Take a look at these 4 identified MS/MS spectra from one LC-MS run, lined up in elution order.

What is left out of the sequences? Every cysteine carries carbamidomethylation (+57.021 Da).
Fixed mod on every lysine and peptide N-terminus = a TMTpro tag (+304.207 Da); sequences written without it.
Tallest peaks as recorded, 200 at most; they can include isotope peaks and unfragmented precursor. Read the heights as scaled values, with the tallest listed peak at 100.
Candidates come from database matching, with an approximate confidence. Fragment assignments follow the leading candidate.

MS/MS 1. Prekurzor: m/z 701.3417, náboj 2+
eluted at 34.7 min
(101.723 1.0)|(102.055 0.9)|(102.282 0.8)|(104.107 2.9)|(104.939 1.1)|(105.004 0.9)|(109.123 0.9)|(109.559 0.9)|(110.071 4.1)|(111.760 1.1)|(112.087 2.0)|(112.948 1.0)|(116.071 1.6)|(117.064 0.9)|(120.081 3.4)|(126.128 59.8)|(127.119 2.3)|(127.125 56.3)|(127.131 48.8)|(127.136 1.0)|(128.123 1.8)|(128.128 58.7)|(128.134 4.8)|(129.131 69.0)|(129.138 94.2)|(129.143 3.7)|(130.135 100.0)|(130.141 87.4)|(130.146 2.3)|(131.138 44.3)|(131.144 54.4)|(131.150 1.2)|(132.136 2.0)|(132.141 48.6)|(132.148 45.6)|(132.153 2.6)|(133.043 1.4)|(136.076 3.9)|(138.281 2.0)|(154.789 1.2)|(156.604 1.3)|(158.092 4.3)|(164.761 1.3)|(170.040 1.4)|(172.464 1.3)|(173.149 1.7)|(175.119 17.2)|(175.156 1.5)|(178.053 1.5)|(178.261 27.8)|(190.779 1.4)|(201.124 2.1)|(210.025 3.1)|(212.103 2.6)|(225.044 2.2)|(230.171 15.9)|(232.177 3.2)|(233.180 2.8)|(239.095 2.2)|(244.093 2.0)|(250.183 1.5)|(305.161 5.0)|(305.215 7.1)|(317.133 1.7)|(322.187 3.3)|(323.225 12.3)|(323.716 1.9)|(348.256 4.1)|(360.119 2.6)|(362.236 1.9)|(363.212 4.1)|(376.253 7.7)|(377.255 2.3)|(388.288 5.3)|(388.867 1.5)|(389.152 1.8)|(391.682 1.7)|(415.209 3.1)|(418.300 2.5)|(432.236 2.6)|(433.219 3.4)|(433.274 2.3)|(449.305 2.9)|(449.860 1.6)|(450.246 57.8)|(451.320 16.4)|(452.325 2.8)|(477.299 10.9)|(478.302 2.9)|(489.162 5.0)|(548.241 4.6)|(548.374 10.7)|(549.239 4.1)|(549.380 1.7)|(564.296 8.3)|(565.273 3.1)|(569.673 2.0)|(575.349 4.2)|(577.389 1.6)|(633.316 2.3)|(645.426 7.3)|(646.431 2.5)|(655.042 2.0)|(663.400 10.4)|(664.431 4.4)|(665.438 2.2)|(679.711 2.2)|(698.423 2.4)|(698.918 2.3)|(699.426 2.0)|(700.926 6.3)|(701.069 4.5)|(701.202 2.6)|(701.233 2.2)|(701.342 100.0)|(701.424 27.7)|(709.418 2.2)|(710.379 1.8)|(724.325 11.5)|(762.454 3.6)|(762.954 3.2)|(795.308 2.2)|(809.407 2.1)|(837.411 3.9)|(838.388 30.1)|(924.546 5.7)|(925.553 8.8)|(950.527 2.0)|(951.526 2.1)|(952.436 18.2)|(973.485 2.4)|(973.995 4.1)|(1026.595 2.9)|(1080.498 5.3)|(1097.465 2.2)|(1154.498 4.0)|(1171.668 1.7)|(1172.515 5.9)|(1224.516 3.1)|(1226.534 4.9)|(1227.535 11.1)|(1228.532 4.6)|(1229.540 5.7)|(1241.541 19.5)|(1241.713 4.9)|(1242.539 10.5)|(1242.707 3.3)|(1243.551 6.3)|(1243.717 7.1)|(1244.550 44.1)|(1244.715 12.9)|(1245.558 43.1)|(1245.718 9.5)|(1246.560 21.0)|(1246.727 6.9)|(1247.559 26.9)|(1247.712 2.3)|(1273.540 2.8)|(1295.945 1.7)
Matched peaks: R-NH3 immonium at 112.087 | F immonium at 120.081 | tag reporter at 126.128 | tag reporter at 127.119 | tag reporter at 127.125 | tag reporter at 127.131 | tag reporter at 127.136 | tag reporter at 128.123 | tag reporter at 128.128 | tag reporter at 128.134 | tag reporter at 129.131 | tag reporter at 129.138 | tag reporter at 129.143 | tag reporter at 130.135 | tag reporter at 130.141 | tag reporter at 130.146 | tag reporter at 131.138 | tag reporter at 131.144 | tag reporter at 131.150 | tag reporter at 132.136 | tag reporter at 132.141 | tag reporter at 132.148 | tag reporter at 132.153 | C(cam) immonium at 133.043 | y_1-NH3 at 158.092 | y_1 at 175.119 | y_2-NH3 at 305.161 | whole tag at 305.215 | y_2 at 322.187 | b_1 at 362.236 | DCI internal at 389.152 | y_3-H2O at 432.236 | y_3-NH3 at 433.219 | y_3 at 450.246 | b_3 at 564.296 | y_4 at 565.273 | precursor(2+) at 701.342 | b_4 at 724.325 | b_5 at 837.411 | y_6 at 838.388 | b_6 at 952.436 | b_7 at 1080.498
Potential peptides:
#1 GSDCIDQFR (99%)
Modified residues: only the fixed ones; Backbone bonds with an ion: 7 of 8; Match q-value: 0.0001; Order not shown by the fragments: S2-D3

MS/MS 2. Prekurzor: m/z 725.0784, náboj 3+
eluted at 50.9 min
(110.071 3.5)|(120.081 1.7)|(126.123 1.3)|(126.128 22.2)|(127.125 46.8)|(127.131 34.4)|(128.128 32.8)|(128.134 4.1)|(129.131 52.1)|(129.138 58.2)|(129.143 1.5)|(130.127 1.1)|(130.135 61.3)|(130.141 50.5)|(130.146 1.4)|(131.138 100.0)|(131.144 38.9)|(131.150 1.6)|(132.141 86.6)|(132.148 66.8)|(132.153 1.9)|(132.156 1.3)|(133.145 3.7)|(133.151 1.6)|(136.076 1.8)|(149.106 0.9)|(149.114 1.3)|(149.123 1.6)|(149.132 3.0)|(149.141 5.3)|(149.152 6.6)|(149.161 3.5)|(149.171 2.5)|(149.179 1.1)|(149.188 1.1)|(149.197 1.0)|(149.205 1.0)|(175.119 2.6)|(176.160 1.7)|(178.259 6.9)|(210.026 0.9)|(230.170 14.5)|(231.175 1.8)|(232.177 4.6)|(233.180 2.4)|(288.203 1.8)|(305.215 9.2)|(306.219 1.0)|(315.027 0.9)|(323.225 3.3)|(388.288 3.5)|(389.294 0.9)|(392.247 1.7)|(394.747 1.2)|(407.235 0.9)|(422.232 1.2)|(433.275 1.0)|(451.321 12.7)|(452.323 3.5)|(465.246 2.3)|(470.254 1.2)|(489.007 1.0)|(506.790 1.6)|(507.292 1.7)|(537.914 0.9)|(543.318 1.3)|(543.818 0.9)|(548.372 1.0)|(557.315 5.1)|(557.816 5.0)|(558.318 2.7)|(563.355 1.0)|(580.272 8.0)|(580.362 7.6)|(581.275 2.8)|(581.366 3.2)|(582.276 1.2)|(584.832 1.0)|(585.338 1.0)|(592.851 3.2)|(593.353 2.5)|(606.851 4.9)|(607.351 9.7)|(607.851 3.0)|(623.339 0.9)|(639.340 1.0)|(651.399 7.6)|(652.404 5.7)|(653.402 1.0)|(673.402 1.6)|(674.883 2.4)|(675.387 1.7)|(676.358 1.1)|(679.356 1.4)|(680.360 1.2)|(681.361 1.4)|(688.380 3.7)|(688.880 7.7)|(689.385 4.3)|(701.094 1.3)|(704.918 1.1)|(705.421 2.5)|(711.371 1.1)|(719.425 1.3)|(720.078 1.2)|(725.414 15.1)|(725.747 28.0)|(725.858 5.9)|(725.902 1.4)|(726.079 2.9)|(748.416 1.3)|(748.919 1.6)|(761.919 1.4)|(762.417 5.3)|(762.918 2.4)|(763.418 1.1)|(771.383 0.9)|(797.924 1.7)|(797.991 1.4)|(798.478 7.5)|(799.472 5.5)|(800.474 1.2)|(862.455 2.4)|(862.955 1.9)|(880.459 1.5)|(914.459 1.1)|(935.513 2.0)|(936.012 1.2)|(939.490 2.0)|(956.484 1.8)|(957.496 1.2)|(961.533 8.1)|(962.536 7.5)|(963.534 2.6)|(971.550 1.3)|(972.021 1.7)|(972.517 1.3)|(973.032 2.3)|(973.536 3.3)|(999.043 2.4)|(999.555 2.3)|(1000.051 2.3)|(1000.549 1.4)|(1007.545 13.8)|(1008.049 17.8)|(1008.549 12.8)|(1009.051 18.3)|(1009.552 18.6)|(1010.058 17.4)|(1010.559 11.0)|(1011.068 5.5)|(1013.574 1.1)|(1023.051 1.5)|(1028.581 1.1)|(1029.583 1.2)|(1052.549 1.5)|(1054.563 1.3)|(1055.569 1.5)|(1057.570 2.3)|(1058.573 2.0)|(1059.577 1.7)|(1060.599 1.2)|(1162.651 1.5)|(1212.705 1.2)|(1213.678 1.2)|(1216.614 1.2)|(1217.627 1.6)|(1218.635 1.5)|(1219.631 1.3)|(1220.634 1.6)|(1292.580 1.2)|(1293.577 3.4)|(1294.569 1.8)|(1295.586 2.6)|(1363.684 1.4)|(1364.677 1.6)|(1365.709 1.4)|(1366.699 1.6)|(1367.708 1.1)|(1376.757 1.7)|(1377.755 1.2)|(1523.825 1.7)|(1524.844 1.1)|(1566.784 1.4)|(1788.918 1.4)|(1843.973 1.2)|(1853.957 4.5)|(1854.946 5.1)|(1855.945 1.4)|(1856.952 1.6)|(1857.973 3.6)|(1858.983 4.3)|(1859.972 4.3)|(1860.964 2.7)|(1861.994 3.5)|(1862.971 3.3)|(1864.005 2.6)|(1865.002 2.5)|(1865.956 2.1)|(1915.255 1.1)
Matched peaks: F immonium at 120.081 | tag reporter at 126.123 | tag reporter at 126.128 | tag reporter at 127.125 | tag reporter at 127.131 | tag reporter at 128.128 | tag reporter at 128.134 | tag reporter at 129.131 | tag reporter at 129.138 | tag reporter at 129.143 | tag reporter at 130.135 | tag reporter at 130.141 | tag reporter at 130.146 | tag reporter at 131.138 | tag reporter at 131.144 | tag reporter at 131.150 | tag reporter at 132.141 | tag reporter at 132.148 | tag reporter at 132.153 | tag reporter at 133.145 | tag reporter at 133.151 | Y immonium at 136.076 | whole tag at 305.215 | whole tag iso1 at 306.219 | y_1 at 451.321 | y_1 iso1 at 452.323 | b_1 at 465.246 | b_3(2+) at 506.790 | b_3(2+) iso1 at 507.292 | b_4(2+) at 557.315 | b_4(2+) iso1 at 557.816 | b_4(2+) iso2 at 558.318 | b_2 at 580.272 | y_2 at 580.362 | b_2 iso1 at 581.275 | y_2 iso1 at 581.366 | b_2 iso2 at 582.276 | b_5(2+) at 606.851 | y_3 at 651.399 | y_3 iso1 at 652.404 | y_3 iso2 at 653.402 | b_6(2+) at 688.380 | b_7(2+) at 761.919 | y_4 at 798.478 | y_5 at 961.533 | y_5 iso1 at 962.536 | y_5 iso2 at 963.534 | y_6 at 1060.599 | b_5 at 1212.705
Potential peptides:
#1 CDKTVYFAEK (99%)
Modified residues: only the fixed ones; Backbone bonds with an ion: 9 of 9; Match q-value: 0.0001; Order not shown by the fragments: none

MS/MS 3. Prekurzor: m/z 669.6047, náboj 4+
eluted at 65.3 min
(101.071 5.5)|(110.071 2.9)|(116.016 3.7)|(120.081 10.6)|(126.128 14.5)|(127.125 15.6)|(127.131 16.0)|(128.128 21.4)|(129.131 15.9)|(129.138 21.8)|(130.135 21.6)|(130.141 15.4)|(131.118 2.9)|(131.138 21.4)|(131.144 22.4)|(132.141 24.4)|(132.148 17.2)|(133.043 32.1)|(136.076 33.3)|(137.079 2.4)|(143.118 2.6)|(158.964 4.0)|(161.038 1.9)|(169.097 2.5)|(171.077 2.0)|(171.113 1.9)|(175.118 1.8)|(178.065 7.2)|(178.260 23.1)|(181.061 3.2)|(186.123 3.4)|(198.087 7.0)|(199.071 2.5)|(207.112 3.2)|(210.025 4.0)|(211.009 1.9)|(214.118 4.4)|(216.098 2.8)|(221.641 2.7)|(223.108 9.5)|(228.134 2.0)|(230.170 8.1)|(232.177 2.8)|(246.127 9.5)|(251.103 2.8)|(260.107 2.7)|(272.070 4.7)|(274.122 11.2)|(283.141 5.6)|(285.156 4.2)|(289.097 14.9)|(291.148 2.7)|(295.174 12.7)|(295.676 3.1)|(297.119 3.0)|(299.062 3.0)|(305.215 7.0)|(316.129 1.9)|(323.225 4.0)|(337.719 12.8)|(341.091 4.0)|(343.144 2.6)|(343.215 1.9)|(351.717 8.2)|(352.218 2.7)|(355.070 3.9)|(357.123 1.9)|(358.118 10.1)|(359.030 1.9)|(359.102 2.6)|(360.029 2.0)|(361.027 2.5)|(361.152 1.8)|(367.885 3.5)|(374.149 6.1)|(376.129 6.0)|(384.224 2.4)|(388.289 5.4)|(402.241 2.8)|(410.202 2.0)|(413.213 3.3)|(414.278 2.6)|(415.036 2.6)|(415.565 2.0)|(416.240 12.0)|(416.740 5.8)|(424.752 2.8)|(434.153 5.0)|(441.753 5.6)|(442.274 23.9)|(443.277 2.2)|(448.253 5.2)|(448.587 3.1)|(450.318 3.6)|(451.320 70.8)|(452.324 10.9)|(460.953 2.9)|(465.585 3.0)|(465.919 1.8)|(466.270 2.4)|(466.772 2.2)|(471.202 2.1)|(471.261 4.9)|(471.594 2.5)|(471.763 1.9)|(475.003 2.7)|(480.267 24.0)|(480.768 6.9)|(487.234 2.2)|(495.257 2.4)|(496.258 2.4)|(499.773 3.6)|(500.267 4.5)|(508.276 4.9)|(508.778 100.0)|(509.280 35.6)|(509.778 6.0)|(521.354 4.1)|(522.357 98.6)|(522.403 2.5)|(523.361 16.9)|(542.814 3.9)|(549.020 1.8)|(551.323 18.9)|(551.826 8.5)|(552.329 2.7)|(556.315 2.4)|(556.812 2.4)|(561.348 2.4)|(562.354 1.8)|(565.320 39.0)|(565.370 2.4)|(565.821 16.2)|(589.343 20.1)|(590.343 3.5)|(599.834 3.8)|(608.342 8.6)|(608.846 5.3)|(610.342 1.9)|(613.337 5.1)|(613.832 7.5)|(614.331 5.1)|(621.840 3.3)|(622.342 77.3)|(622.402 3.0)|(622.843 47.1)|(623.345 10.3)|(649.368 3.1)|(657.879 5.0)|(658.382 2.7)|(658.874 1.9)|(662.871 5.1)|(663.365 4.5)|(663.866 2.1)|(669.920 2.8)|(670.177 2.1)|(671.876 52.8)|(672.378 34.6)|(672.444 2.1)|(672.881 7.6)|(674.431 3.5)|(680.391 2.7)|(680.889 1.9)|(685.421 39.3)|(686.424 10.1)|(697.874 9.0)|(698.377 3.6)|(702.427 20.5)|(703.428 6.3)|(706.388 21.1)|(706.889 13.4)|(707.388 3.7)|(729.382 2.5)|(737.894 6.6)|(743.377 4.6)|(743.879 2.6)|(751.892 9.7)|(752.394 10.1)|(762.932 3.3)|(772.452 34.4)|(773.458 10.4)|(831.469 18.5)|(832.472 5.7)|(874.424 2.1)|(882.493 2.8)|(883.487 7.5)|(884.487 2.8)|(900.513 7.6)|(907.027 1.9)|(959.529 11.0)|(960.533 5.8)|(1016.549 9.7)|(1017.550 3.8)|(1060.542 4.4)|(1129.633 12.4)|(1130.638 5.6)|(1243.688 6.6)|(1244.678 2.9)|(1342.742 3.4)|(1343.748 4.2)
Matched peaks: Q immonium at 101.071 | H immonium at 110.071 | F immonium at 120.081 | tag reporter at 126.128 | tag reporter at 127.125 | tag reporter at 127.131 | tag reporter at 128.128 | tag reporter at 129.131 | tag reporter at 129.138 | tag reporter at 130.135 | tag reporter at 130.141 | tag reporter at 131.138 | tag reporter at 131.144 | tag reporter at 132.141 | tag reporter at 132.148 | C(cam) immonium at 133.043 | Y immonium at 136.076 | Y immonium iso1 at 137.079 | GI-CO internal at 143.118 | GI internal at 171.113 | NV-CO internal at 186.123 | QS-H2O internal at 198.087 | NV internal at 214.118 | QS internal at 216.098 | b_1(2+) at 221.641 | SY-CO internal at 223.108 | IN internal at 228.134 | CL-CO internal at 246.127 | SY internal at 251.103 | VC internal at 260.107 | CL internal at 274.122 | GIN internal at 285.156 | CQ internal at 289.097 | b_2(2+) at 295.174 | b_2(2+) iso1 at 295.676 | whole tag at 305.215 | y_3(2+) at 343.215 | b_3(2+) at 351.717 | b_3(2+) iso1 at 352.218 | CQS-H2O internal at 358.118 | NVC internal at 374.149 | CQS internal at 376.129 | GINV internal at 384.224 | QGIN internal at 413.213 | a_1 at 414.278 | b_4(2+) at 416.240 | b_4(2+) iso1 at 416.740 | CLC internal at 434.153 | y_5-H2O(2+) at 441.753 | b_1 at 442.274 | b_1 iso1 at 443.277 | y_1 at 451.320 | y_1 iso1 at 452.324 | b_5-H2O(2+) at 471.261 | b_5-H2O(2+) iso1 at 471.763 | b_5(2+) at 480.267 | b_5(2+) iso1 at 480.768 | INVC internal at 487.234 | b_6-H2O(2+) at 499.773 | b_6-NH3(2+) at 500.267 | b_6(2+) at 508.778 | b_6(2+) iso1 at 509.280 | b_6(2+) iso2 at 509.778 | y_2 at 522.357 | y_2 iso1 at 523.361 | b_7-H2O(2+) at 556.315 | b_7-H2O(2+) iso1 at 556.812 | a_2 at 561.348 | a_2 iso1 at 562.354 | b_7(2+) at 565.320 | b_7(2+) iso1 at 565.821 | b_2 at 589.343 | b_2 iso1 at 590.343 | b_8-H2O(2+) at 613.337 | b_8-NH3(2+) at 613.832 | b_8-NH3(2+) iso1 at 614.331 | b_8(2+) at 622.342 | b_8(2+) iso1 at 622.843 | b_8(2+) iso2 at 623.345 | b_9-H2O(2+) at 662.871 | b_9(2+) at 671.876 | b_9(2+) iso1 at 672.378 | b_9(2+) iso2 at 672.881 | a_3 at 674.431 | y_3 at 685.421 | y_3 iso1 at 686.424 | b_3 at 702.427 | b_3 iso1 at 703.428 | b_10-NH3(2+) at 743.377 | b_10-NH3(2+) iso1 at 743.879 | b_10(2+) at 751.892 | b_10(2+) iso1 at 752.394 | y_4 at 772.452 | y_4 iso1 at 773.458 | b_4 at 831.469 | b_4 iso1 at 832.472 | y_5-H2O at 882.493 | y_5-NH3 at 883.487 | y_5-NH3 iso1 at 884.487 | y_5 at 900.513 | b_5 at 959.529 | b_5 iso1 at 960.533 | b_6 at 1016.549 | b_6 iso1 at 1017.550 | y_6 at 1060.542 | b_7 at 1129.633 | b_7 iso1 at 1130.638 | b_8 at 1243.688 | b_9 at 1342.742 | b_9 iso1 at 1343.748
Potential peptides:
#1 HFIEQGINVCLCQSYAK (99%)
Modified residues: only the fixed ones; Backbone bonds with an ion: 16 of 16; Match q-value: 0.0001; Order not shown by the fragments: none

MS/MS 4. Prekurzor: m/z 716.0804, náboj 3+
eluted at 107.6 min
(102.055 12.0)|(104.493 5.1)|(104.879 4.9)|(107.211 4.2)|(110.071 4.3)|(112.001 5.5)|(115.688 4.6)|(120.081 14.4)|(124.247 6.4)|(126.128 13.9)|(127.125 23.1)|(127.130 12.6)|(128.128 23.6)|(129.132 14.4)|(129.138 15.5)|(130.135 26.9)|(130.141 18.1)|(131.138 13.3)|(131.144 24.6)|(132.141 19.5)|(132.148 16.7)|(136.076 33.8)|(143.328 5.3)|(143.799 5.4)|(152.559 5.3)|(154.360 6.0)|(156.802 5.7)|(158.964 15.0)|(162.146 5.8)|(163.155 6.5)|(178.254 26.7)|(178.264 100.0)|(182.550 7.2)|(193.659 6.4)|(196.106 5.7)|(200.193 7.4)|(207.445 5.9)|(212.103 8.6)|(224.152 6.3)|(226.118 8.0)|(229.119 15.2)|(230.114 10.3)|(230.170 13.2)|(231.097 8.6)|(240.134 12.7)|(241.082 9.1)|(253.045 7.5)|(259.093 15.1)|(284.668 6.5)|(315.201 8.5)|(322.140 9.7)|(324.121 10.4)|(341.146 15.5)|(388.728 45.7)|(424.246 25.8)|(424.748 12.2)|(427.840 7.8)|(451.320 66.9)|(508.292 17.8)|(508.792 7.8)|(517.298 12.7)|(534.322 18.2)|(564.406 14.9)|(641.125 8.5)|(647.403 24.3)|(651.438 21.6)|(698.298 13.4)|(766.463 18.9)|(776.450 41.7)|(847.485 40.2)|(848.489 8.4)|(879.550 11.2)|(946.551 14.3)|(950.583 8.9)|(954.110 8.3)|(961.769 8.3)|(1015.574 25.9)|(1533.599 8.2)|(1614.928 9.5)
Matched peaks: E immonium at 102.055 | tag reporter at 126.128 | tag reporter at 127.125 | tag reporter at 127.130 | tag reporter at 128.128 | tag reporter at 129.132 | tag reporter at 129.138 | tag reporter at 130.135 | tag reporter at 130.141 | tag reporter at 131.138 | tag reporter at 131.144 | tag reporter at 132.141 | tag reporter at 132.148 | Y immonium at 136.076 | SYA internal at 322.140 | y_1 at 451.320 | b_3 at 534.322 | y_2 at 564.406 | b_4 at 647.403 | y_3 at 651.438 | y_4 at 766.463 | b_5 at 776.450 | b_6 at 847.485 | b_6 iso1 at 848.489 | y_5 at 879.550 | b_7 at 946.551 | y_6 at 950.583 | b_8-H2O at 1015.574
Potential peptides:
#1 AASLEAVSYAIDSLK (99%)
Modified residues: only the fixed ones; Backbone bonds with an ion: 11 of 14; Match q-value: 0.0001; Order not shown by the fragments: A1-S3, S8-Y9

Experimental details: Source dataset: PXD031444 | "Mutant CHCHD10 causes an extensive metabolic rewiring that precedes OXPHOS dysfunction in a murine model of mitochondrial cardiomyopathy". Origin (species): Mus musculus. The sample: material: heart. Digestion was done with trypsin. MS2 spectra: HCD, acquired on Orbitrap Fusion Lumos.